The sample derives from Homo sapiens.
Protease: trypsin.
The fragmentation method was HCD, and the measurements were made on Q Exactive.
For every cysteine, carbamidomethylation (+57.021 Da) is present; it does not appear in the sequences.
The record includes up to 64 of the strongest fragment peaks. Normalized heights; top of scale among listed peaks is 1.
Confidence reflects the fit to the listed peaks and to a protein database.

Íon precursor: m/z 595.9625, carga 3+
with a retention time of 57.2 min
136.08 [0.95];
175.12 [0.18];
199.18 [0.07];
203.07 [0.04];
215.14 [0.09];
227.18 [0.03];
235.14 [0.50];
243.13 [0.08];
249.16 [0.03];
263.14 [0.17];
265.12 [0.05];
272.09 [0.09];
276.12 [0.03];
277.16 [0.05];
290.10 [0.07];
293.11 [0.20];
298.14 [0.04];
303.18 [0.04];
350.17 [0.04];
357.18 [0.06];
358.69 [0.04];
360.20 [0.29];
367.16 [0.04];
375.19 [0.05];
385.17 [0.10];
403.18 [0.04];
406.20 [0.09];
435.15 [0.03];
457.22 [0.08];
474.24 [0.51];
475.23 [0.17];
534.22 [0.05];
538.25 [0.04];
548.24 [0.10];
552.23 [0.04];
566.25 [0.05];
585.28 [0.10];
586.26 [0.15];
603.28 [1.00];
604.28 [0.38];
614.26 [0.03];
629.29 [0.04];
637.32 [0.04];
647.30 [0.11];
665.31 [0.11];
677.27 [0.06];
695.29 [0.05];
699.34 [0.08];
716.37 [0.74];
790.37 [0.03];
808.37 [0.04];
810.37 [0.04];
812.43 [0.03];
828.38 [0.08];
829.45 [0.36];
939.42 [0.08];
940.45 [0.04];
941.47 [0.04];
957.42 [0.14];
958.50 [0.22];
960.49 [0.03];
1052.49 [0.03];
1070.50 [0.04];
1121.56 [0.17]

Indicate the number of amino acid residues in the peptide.
15 residues in total.

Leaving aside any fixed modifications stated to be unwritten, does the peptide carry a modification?
Yes; deamidation on N4.

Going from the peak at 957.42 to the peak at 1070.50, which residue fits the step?
The gap comes to 113.08. The residue that fits is leucine or isoleucine (L/I), residue mass 113.08.

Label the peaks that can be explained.
| m/z | ion |
|---|---|
| 175.12 | y1 |
| 303.18 | y2 |
| 360.20 | y3 |
| 474.24 | y4 |
| 603.28 | y5 |
| 716.37 | y6 |
| 358.69 | y6++ |
| 829.45 | y7 |
| 958.50 | y8 |
| 1121.56 | y9 |
| 263.14 | b2 |
| 350.17 | b3 |
| 552.23 | b5 |
| 665.31 | b6 |
| 828.38 | b7 |
| 957.42 | b8 |
| 1070.50 | b9 |
| 457.22 | y4-NH3 |
| 585.28 | y5-H2O |
| 586.26 | y5-NH3 |
| 699.34 | y6-NH3 |
| 812.43 | y7-NH3 |
| 941.47 | y8-NH3 |
| 534.22 | b5-H2O |
| 647.30 | b6-H2O |
| 810.37 | b7-H2O |
| 939.42 | b8-H2O |
| 1052.49 | b9-H2O |
| 235.14 | a2 |
| 637.32 | a6 |
| 199.18 | internal LL-CO |
| 203.07 | internal SN(deam) |
| 215.14 | internal EL-CO |
| 227.18 | internal LL |
| 243.13 | internal EL |
| 249.16 | internal IY-CO |
| 265.12 | internal YE-CO |
| 272.09 | internal SN(deam)S-H2O |
| 277.16 | internal IY |
| 290.10 | internal SN(deam)S |
| 293.11 | internal YE |
| 357.18 | internal LEN |
| 403.18 | internal SN(deam)SI |
| 406.20 | internal IYE |
| 136.08 | immonium Y |

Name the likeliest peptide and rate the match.
VYSN(deam)SIYELLENGQR
ID confidence: 0.95
Alternatives: none found

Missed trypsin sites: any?
Zero missed sites.

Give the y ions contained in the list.
y1, y2, y3, y4, y5, y6, y7, y8 and y9.

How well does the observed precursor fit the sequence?
Theoretical m/z 595.9600; mass error +4.2 ppm.